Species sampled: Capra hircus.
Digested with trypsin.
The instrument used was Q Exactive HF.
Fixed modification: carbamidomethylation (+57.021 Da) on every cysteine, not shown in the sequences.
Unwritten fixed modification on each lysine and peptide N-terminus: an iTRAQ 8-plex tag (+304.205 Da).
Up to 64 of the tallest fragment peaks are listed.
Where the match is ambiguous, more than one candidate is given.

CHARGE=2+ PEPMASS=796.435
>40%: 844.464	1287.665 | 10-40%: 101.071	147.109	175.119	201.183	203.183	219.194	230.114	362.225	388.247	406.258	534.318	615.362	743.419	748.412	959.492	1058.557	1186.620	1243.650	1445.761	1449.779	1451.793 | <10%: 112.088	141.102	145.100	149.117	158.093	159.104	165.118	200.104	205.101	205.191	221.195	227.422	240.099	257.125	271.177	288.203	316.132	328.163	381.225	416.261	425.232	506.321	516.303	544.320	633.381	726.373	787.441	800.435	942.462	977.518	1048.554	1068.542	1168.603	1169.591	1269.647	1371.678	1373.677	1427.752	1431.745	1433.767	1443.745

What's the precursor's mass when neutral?
With 1.00728 as the proton mass, (m/z − 1.00728) × 2 = 1590.855 Da.

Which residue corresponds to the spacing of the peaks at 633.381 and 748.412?
The gap comes to 115.031. The residue that fits is aspartate (D), residue mass 115.027.

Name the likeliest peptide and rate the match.
TQVDTQAQQLR
Confidence in the match: 99%

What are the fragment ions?
175.119 → y1 +R
288.203 → y2 +L
416.261 → y3 +Q
544.320 → y4 +Q
615.362 → y5 +A
743.419 → y6 +Q
844.464 → y7 +T
959.492 → y8 +D
1058.557 → y9 +V
1186.620 → y10 +Q
406.258 → b1 +T
534.318 → b2 +Q
633.381 → b3 +V
748.412 → b4 +D
977.518 → b6 +TQ
1048.554 → b7 +A
158.093 → y1-NH3
271.177 → y2-NH3
942.462 → y8-NH3
1168.603 → y10-H2O
1169.591 → y10-NH3
516.303 → b2-H2O
506.321 → a2
787.441 → parent-H2O^2+
200.104 → QA internal
230.114 → TQ internal
257.125 → QQ internal
328.163 → QAQ internal
101.071 → Q immonium
112.088 → R-NH3 immonium

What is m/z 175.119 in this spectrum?
The annotation at m/z 175.119 is y1, which stands for the last residue (R), charge 1+.

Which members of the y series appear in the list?
y1, y2, y3, y4, y5, y6, y7, y8, y9 and y10.

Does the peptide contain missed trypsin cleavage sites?
Missed cleavages: none.